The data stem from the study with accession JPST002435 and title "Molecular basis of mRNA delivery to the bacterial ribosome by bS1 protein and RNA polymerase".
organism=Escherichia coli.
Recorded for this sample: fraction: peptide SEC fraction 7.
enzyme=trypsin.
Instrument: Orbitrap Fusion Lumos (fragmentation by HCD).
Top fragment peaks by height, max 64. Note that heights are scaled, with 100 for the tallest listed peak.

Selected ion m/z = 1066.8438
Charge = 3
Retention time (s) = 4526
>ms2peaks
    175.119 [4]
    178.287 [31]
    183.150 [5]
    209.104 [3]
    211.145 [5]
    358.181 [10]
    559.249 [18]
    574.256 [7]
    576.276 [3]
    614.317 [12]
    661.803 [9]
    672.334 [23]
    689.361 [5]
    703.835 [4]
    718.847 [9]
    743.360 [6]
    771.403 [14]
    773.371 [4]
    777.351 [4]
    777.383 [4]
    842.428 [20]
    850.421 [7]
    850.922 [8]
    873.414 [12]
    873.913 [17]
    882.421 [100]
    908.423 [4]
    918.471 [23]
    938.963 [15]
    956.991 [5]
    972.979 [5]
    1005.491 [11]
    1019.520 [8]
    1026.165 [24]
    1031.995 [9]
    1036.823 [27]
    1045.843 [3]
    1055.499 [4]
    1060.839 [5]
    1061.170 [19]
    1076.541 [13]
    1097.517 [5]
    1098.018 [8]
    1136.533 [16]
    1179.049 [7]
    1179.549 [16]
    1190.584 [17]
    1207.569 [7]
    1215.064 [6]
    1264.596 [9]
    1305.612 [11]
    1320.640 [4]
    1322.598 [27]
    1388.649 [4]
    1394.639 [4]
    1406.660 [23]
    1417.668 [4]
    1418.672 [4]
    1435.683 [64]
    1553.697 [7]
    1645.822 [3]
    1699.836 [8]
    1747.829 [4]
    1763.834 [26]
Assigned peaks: 175.119 (y1 +R); 559.249 (y5); 672.334 (y6 +I); 771.403 (y7 +V); 918.471 (y8 +F); 1019.520 (y9 +T); 1076.541 (y10 +G); 1190.584 (y11 +N); 1305.612 (y12 +D); 1406.660 (y13 +T); 703.835 (y13^2+); 1553.697 (y14 +M[Oxidation]); 777.351 (y14^2+); 1763.834 (y16 +PL); 882.421 (y16^2+); 938.963 (y17^2+ +I); 1031.995 (y19^2+ +GE); 1097.517 (y20^2+ +M); 1179.049 (y21^2+ +Y); 614.317 (b5); 743.360 (b6 +E); 842.428 (b7 +V); 1005.491 (b8 +Y); 1136.533 (b9 +M); 1322.598 (b11 +GE); 661.803 (b11^2+); 1435.683 (b12 +I); 1645.822 (b14 +PL); 1320.640 (b23^2+); 1388.649 (y13-18); 1699.836 (y16-64); 850.421 (y16-64^2+); 873.414 (y16-18^2+); 873.913 (y16-17^2+); 1417.668 (b12-18); 1060.839 (precursor-18^3+); 1061.170 (precursor-17^3+); 183.150 (IP-28 internal); 211.145 (IP internal); 358.181 (PLM[Oxidation] internal); 574.256 (PLM[Oxidation]TD internal); 850.922 (y16-64^2+ 13C); 1098.018 (y20^2+ 13C); 1179.549 (y21^2+ 13C); 1418.672 (b12-18 13C)
Best candidate: DIKEQEVYMGEIPLM[Oxidation]TDNGTFVIN[Ammonia-loss]GTER
Match confidence: fair, 70%